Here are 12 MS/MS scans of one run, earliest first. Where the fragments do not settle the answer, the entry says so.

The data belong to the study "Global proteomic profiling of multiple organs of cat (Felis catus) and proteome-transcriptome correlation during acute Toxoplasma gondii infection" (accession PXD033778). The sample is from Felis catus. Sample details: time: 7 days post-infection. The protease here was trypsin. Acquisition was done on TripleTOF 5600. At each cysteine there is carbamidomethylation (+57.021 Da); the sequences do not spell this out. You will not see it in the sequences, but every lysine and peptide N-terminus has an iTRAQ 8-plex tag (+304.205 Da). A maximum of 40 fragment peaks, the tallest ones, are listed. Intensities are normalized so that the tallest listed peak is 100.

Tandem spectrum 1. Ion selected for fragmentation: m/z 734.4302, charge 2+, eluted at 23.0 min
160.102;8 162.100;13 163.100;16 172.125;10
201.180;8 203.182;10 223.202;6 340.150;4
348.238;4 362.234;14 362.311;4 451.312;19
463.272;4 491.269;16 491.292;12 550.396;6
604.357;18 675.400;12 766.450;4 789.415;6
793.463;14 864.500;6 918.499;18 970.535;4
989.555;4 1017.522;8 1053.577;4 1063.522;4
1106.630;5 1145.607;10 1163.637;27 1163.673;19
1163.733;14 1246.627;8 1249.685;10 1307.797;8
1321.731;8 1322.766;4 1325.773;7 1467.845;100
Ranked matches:
1) GELANEVK (98%)
Peak annotations: [(1467.845, "precursor"), (451.312, "y1"), (604.357, "b3"), (918.499, "b6"), (491.269, "b2"), (793.463, "y4"), (362.234, "b1"), (675.400, "b4"), (864.500, "y5"), (550.396, "y2"), (1106.630, "y7"), (463.272, "a2")]

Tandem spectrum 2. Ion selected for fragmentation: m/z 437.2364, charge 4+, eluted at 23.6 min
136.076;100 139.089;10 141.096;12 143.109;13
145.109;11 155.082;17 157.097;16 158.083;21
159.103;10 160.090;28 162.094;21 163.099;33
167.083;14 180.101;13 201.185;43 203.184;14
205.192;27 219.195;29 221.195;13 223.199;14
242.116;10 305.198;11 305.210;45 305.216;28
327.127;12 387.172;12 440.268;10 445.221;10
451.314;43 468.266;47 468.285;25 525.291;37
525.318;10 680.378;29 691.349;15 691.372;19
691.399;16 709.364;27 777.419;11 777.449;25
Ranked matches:
1) YGPSLM[Oxidation]PGGDK (98%)
Peak annotations: [(136.076, "Y immonium"), (305.210, "cleaved tag"), (451.314, "y1"), (525.291, "b2"), (680.378, "y4"), (709.364, "b4"), (468.285, "b1"), (777.449, "y5"), (691.372, "b4-H2O"), (327.127, "internal PGGD")]

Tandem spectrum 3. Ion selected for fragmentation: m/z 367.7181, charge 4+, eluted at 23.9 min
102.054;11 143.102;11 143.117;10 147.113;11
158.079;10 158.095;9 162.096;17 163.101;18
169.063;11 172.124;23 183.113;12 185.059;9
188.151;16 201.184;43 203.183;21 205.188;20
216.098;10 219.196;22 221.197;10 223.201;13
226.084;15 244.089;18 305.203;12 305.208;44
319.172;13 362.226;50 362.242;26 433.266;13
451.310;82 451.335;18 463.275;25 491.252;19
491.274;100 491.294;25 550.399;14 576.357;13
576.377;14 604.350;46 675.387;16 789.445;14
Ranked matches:
1) GELANEVK (99%)
Peak annotations: [(491.274, "b2"), (451.310, "y1"), (362.226, "b1"), (604.350, "b3"), (305.208, "cleaved tag"), (463.275, "a2"), (675.387, "b4"), (576.357, "a3"), (102.054, "E immonium")]

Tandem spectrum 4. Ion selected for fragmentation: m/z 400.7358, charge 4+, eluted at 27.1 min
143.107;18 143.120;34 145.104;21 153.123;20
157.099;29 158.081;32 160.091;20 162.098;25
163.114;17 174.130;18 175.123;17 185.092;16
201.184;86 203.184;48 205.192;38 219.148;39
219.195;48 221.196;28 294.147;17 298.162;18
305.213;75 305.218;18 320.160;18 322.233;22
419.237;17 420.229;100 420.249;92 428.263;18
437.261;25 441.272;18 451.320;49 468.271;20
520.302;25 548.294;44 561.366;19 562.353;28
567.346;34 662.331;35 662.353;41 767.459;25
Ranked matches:
1) DQNIFVQK (90%)
Peak annotations: [(305.213, "cleaved tag"), (451.320, "y1"), (548.294, "b2"), (662.331, "b3"), (562.353, "y2-NH3"), (520.302, "a2"), (561.366, "y2-H2O")]

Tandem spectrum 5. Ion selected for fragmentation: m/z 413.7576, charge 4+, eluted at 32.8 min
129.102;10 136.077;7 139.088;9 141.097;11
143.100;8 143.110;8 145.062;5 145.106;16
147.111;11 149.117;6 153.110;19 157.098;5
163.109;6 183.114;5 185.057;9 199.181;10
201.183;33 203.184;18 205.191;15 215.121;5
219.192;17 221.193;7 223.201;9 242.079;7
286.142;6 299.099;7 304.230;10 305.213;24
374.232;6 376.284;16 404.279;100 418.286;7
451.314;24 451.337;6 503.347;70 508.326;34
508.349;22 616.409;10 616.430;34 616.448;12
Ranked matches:
1) VVLIGDSGVGK (98%)
Peak annotations: [(404.279, "b1"), (503.347, "b2"), (616.430, "b3"), (305.213, "cleaved tag"), (451.314, "y1"), (376.284, "a1"), (129.102, "internal GV-CO"), (157.098, "internal GV")]

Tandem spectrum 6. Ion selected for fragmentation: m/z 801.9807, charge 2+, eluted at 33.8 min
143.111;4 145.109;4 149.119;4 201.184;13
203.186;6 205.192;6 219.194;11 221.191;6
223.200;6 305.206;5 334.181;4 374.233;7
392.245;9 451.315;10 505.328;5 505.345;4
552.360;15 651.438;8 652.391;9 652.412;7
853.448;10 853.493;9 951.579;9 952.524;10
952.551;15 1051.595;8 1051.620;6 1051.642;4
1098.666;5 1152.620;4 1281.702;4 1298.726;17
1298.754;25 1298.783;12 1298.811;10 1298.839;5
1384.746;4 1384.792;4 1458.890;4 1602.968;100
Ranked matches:
1) SLFSNVVTK (99%)
Peak annotations: [(1602.968, "precursor"), (552.360, "y2"), (952.551, "b6"), (451.315, "y1"), (392.245, "b1"), (652.391, "b3"), (951.579, "y6"), (651.438, "y3"), (1051.620, "b7"), (505.328, "b2"), (1098.666, "y7")]

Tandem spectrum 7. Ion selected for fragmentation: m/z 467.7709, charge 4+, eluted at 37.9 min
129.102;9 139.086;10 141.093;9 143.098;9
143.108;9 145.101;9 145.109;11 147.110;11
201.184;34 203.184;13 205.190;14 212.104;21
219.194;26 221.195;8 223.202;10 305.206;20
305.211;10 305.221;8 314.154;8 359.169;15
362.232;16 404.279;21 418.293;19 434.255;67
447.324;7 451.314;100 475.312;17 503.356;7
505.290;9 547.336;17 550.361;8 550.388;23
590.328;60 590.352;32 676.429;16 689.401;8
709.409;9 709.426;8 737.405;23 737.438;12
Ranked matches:
1) VVLCELGNPMK (50%)
2) ELAEQTLNNVK as its M+1 isotope (5%)
The evidence is split between these peptides.
Peak annotations for the leading candidate: [(451.314, "y1"), (404.279, "b1"), (305.211, "cleaved tag"), (503.356, "b2")]

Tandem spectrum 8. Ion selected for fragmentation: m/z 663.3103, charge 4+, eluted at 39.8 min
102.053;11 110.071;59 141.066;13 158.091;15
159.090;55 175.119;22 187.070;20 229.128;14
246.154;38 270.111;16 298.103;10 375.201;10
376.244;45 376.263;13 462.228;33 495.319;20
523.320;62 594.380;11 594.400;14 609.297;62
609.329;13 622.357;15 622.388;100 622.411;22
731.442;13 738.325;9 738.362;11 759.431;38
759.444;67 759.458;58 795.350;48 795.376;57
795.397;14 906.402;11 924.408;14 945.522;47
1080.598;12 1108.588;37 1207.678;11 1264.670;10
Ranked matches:
1) AFVHWYVGEGM[Oxidation]EEGEFSEAR (99%)
Peak annotations: [(622.388, "b3"), (759.444, "b4"), (609.297, "y5"), (523.320, "b2"), (110.071, "H immonium"), (795.376, "y7"), (159.090, "W immonium"), (945.522, "b5"), (376.244, "b1"), (246.154, "y2"), (1108.588, "b6"), (462.228, "y4"), (175.119, "y1"), (187.070, "internal GE"), (495.319, "a2"), (158.091, "y1-NH3"), (594.400, "a3"), (229.128, "y2-NH3"), (924.408, "y8"), (1080.598, "a6"), (1207.678, "b7"), (906.402, "y8-H2O"), (102.053, "E immonium"), (375.201, "y3"), (1264.670, "b8")]

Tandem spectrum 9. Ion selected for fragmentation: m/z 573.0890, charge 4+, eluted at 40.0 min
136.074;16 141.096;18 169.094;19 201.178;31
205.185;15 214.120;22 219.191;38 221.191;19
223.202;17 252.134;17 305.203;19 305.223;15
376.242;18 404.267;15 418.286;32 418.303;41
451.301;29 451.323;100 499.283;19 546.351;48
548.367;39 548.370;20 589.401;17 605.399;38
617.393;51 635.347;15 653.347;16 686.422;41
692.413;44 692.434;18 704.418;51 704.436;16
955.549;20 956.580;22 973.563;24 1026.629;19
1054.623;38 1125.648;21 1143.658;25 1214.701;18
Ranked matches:
1) LAGASPATVAAAAAAVSGPK (99%)
Peak annotations: [(451.323, "y1"), (617.393, "b4"), (704.418, "b5"), (546.351, "b3"), (686.422, "b5-H2O"), (418.303, "b1"), (605.399, "y3"), (1054.623, "b9-H2O"), (1143.658, "b10"), (973.563, "b8"), (214.120, "internal AAA"), (1125.648, "b10-H2O"), (548.370, "y2"), (955.549, "b8-H2O"), (692.434, "y4"), (1214.701, "b11"), (589.401, "a4")]

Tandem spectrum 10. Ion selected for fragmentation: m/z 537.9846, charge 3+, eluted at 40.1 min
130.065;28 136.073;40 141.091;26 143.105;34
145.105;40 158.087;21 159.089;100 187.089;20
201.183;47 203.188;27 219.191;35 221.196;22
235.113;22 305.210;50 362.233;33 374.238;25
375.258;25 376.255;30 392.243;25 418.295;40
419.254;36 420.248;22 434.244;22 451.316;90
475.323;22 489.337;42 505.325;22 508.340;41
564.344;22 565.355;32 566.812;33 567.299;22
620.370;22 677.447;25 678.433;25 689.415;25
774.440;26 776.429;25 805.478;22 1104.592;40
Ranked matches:
1) IDELIESGK (20%)
2) SLGGRDRNK as its M+1 isotope (10%)
The evidence is split between these peptides.
Peak annotations for the leading candidate: [(451.316, "y1"), (305.210, "cleaved tag"), (508.340, "y2"), (1104.592, "b7"), (418.295, "b1"), (419.254, "y5^2+"), (505.325, "a2")]

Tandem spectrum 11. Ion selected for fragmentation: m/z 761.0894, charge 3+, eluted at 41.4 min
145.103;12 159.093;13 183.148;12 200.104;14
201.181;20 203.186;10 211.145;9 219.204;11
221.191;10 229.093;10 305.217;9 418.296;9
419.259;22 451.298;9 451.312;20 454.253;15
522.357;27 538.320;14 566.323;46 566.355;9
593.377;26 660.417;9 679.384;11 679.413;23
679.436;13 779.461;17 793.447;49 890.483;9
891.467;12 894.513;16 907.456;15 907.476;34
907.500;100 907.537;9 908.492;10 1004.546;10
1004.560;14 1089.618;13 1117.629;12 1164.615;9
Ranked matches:
1) NFINNPLAQADWAAK (99%)
Peak annotations: [(907.500, "b5"), (793.447, "b4"), (566.323, "b2"), (522.357, "y2"), (679.413, "b3"), (419.259, "b1"), (451.312, "y1"), (779.461, "y4"), (894.513, "y5"), (538.320, "a2"), (200.104, "internal AQ"), (159.093, "W immonium"), (183.148, "internal PL-CO"), (1117.629, "b7"), (679.384, "y10-NH3^2+"), (229.093, "internal NN"), (1004.546, "b6"), (211.145, "internal PL"), (1164.615, "y8"), (890.483, "b5-NH3")]

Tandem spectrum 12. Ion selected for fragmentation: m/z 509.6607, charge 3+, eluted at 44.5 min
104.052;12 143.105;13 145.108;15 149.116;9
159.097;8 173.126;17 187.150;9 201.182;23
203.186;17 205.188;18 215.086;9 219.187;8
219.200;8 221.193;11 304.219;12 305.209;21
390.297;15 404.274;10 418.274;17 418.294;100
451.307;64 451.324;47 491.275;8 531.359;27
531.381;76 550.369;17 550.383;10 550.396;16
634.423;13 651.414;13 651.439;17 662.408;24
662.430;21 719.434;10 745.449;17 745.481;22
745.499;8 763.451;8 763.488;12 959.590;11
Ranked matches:
1) ILMTLTVK (99%)
Peak annotations: [(418.294, "b1"), (531.381, "b2"), (451.324, "y1"), (662.430, "b3"), (745.449, "b4-H2O"), (651.439, "y3"), (390.297, "a1"), (634.423, "a3"), (104.052, "M immonium"), (959.590, "b6-H2O"), (550.383, "y2")]